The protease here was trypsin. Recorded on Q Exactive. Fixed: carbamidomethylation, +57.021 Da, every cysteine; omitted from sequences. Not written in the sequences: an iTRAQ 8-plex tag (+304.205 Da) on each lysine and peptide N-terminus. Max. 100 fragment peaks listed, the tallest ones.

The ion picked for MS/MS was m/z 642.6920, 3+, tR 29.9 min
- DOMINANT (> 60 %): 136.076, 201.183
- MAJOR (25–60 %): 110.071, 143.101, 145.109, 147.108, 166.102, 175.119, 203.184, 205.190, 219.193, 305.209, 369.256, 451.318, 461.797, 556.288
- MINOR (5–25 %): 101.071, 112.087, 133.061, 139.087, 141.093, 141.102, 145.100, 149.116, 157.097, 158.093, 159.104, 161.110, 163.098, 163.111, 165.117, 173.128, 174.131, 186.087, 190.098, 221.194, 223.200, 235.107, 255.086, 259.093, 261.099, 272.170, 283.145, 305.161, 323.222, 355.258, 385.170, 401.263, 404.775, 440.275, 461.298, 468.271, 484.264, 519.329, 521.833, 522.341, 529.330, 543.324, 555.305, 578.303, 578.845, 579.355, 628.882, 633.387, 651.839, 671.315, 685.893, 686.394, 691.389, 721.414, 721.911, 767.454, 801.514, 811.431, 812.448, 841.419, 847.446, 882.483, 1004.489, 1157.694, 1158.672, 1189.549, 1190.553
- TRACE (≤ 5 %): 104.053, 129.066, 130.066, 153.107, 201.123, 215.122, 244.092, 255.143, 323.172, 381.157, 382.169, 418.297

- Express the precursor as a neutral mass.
  A neutral mass of 1925.054 Da follows from (m/z − 1.00728) × 3.

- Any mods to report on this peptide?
  Nope.

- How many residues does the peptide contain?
  11 residues long.

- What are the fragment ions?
  112.09  imm. R-NH3
136.08  imm. Y
158.09  y1-NH3
175.12  y1
305.16  y2-NH3
305.21  whole tag
369.26  b1++
404.78  b2++
461.80  b3++
543.32  b4++
556.29  y4
578.85  b5++
671.32  y5
685.89  b7++
721.41  b8++
721.91  b8++ isotope
841.42  y7
1004.49  y8
1189.55  y10
1190.55  y10 isotope

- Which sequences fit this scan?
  {"KANYAVDAYFR": "99%"}

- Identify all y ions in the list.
  y1, y4, y5, y7, y8 and y10.

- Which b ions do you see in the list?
  b1, b2, b3, b4, b5, b7 and b8.

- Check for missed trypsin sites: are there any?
  No cut occurred after K1, so the count is 1.

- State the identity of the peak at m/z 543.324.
  m/z 543.324 represents b4++, namely the first 4 residues (KANY), charge 2+.